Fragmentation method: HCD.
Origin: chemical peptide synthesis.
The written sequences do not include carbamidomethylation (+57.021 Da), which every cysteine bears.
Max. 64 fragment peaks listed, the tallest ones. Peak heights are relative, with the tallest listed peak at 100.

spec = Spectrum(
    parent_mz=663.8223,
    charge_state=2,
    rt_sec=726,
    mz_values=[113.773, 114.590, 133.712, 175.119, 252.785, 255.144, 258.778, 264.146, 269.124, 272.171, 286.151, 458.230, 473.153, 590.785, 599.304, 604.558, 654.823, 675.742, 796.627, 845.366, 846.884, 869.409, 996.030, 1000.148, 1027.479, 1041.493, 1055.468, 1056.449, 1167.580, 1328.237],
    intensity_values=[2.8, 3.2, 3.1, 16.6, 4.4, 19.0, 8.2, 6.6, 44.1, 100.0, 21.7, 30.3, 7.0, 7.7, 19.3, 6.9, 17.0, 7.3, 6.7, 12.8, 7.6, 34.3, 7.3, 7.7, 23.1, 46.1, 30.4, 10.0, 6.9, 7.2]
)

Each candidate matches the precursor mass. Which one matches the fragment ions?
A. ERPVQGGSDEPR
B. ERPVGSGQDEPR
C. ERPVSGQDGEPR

Choice C (ERPVSGQDGEPR). Compare the matched b and y ions: 7 for A, 7 for B and 9 for C.

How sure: 0.99
Interpreted peaks: 175.119: y1, 255.144: y2-NH3, 269.124: b2-NH3, 272.171: y2, 286.151: b2, 458.230: y4, 590.785: y11-NH3^2+, 599.304: y11^2+, 654.823: parent-H2O^2+, 845.366: y8, 869.409: b8, 1027.479: a10, 1041.493: y10, 1055.468: b10